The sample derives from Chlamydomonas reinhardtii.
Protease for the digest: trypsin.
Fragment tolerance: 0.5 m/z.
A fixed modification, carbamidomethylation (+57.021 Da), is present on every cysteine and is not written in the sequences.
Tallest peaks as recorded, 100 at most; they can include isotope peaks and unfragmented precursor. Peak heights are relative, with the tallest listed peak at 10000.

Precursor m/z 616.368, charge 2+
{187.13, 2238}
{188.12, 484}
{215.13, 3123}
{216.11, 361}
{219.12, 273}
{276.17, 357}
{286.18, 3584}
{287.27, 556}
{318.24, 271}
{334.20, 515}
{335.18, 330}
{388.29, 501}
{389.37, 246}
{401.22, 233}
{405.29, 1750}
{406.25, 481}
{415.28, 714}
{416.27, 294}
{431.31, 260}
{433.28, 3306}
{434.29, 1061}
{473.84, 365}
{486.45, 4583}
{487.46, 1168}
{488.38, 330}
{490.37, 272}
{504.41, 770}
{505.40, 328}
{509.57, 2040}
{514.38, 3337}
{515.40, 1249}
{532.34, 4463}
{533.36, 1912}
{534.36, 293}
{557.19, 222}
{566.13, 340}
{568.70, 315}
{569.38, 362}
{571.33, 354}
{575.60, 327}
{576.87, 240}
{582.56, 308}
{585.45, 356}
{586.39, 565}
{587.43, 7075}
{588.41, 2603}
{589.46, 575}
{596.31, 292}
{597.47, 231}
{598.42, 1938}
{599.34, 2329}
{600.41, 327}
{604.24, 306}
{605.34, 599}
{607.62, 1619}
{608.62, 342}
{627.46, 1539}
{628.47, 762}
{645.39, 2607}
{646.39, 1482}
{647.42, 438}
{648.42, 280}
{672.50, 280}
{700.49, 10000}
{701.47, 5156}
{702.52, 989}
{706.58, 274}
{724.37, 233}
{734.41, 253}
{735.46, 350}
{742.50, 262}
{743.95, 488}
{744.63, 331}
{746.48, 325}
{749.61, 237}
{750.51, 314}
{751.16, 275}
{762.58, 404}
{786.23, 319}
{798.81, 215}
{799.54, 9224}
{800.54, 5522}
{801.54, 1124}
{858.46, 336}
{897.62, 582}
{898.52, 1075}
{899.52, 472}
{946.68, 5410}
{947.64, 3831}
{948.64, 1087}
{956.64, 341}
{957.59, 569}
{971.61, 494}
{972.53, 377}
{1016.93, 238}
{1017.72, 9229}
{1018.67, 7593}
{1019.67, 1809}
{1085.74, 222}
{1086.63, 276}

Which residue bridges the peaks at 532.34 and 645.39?
With a residue mass of 113.08, leucine or isoleucine (L/I) matches the gap of 113.05.

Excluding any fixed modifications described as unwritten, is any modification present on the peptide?
No, none to report.

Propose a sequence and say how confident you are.
TLAFVIPTIEK - very high

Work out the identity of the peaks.
276.17 y2+, 490.37 y4+, 587.43 y5+, 700.49 y6+, 799.54 y7+, 946.68 y8+, 1017.72 y9+, 509.57 y9++, 215.13 b2+, 286.18 b3+, 433.28 b4+, 532.34 b5+, 645.39 b6+, 742.50 b7+, 956.64 b9+, 1085.74 b10+, 569.38 y5-H2O+, 415.28 b4-H2O+, 514.38 b5-H2O+, 627.46 b6-H2O+, 187.13 a2+, 405.29 a4+, 607.62 precursor-H2O++, 434.29 b4+ 13C, 515.40 b5-H2O+ 13C, 533.36 b5+ 13C, 588.41 y5+ 13C, 628.47 b6-H2O+ 13C, 701.47 y6+ 13C, 800.54 y7+ 13C, 947.64 y8+ 13C, 1018.67 y9+ 13C

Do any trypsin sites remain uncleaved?
No site was missed.

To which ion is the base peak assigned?
m/z 700.49, ion y6+, the last 6 residues (IPTIEK), charge 1+.